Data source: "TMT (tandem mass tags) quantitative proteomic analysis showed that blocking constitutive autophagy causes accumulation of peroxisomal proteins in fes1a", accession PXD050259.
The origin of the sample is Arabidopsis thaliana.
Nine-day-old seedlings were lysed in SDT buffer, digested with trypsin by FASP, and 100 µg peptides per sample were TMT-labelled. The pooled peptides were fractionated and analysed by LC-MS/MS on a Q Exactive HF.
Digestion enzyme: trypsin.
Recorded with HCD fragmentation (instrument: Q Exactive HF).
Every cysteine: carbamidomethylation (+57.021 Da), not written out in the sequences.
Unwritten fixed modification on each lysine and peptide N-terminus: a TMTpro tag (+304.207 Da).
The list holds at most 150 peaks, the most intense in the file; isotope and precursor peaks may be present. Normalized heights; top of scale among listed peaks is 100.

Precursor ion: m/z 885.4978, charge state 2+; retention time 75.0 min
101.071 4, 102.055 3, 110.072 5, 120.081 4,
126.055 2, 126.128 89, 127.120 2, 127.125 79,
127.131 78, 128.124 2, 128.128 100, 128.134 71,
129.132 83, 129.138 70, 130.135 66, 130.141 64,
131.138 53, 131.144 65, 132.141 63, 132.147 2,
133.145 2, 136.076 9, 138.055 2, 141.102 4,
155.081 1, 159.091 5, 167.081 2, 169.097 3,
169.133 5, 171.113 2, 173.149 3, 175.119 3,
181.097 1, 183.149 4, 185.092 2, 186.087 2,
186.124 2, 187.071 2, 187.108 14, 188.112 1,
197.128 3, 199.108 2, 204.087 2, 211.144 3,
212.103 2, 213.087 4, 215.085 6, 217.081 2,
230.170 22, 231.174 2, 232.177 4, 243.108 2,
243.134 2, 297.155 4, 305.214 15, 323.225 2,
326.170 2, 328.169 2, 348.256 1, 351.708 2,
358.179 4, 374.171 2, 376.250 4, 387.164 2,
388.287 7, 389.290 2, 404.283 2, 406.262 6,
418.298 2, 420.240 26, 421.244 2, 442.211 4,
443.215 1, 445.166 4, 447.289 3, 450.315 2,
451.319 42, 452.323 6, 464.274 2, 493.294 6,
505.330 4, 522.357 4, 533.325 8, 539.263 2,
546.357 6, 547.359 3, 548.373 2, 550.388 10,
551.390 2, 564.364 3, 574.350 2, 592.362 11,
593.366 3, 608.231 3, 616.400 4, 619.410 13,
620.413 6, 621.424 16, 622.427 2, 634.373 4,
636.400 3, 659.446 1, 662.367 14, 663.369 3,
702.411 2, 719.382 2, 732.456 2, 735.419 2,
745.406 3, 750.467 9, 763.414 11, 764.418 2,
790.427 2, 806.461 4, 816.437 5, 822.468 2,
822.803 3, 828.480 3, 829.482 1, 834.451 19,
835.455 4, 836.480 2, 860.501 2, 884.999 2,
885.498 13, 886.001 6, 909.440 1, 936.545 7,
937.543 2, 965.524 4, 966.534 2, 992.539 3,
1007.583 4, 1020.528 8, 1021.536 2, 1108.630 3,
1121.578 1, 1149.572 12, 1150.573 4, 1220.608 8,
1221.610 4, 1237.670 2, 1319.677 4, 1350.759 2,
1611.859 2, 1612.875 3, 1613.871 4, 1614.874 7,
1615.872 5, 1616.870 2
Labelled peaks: y(1) +K = 451.319 | y(2) +V = 550.388 | y(3) +A = 621.424 | y(4) +E = 750.467 | y(5) +W = 936.545 | y(6) +A = 1007.583 | y(7) +T = 1108.630 | y(8) +E = 1237.670 | y(9) +I = 1350.759 | b(1) +D = 420.240 | b(2) +I = 533.325 | b(3) +E = 662.367 | b(4) +T = 763.414 | b(5) +A = 834.451 | b(6) +W = 1020.528 | b(7) +E = 1149.572 | b(8) +A = 1220.608 | b(9) +V = 1319.677 | y(4)-H2O = 732.456 | b(4)-H2O = 745.406 | b(5)-H2O = 816.437 | a(2) = 505.330 | a(3) = 634.373 | a(4) = 735.419 | a(5) = 806.461 | a(6) = 992.539 | a(7) = 1121.578 | parent²⁺ = 885.498 | AV internal = 171.113 | IE internal = 243.134 | AWE internal = 387.164 | E immonium = 102.055 | W immonium = 159.091 | tag ion = 305.214 | reporter ion = 126.128 | reporter ion = 127.120 | reporter ion = 127.125 | reporter ion = 127.131 | reporter ion = 128.124 | reporter ion = 128.128 | reporter ion = 128.134 | reporter ion = 129.132 | reporter ion = 129.138 | reporter ion = 130.135 | reporter ion = 130.141 | reporter ion = 131.138 | reporter ion = 131.144 | reporter ion = 132.141 | reporter ion = 132.147 | reporter ion = 133.145 | b(1) 13C = 421.244 | y(1) 13C = 452.323 | y(2) 13C = 551.390 | y(3) 13C = 622.427 | b(3) 13C = 663.369 | b(4) 13C = 764.418 | b(5) 13C = 835.455 | parent²⁺ 13C = 886.001 | y(5) 13C = 937.543 | b(6) 13C = 1021.536 | b(7) 13C = 1150.573 | b(8) 13C = 1221.610
Match: DIETAWEAVK
Confidence: 99%
Calculated mass: 1768.9856 Da; Mass error: -2.6 ppm; Bond coverage: 9 of 9; Measured neutral mass: 1768.981 Da; Stretches of unproven order: none